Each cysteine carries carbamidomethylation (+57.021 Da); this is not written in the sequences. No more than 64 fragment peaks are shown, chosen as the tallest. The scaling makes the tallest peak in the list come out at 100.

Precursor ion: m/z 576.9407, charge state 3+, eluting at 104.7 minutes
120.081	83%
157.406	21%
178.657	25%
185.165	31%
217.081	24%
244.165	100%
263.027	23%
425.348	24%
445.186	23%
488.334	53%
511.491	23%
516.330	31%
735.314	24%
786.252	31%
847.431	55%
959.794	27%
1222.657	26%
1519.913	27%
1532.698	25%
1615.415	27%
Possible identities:
- RVFITDDFNDMMPK, 90%
Calculated mass: 1727.8011 Da | Error: -0.5 ppm | Share of listed intensity explained: 53% | Bonds covered: 4 of 13 | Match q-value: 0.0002 | Precursor neutral mass: 1727.800 Da | Order taken from the database: R1-I4, T5-D7, N9-M12, P13-K14
Explained peaks: 120.081 b2-NH3++, 217.081 TD internal, 244.165 y2, 488.334 a4, 516.330 b4, 735.314 y6, 847.431 b7

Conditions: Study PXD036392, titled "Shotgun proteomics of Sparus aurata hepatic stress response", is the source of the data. Sample from Sparus aurata. The sample: material: liver; trial: net handling; time: 45 days. Digestion: trypsin. Data were collected on Q Exactive.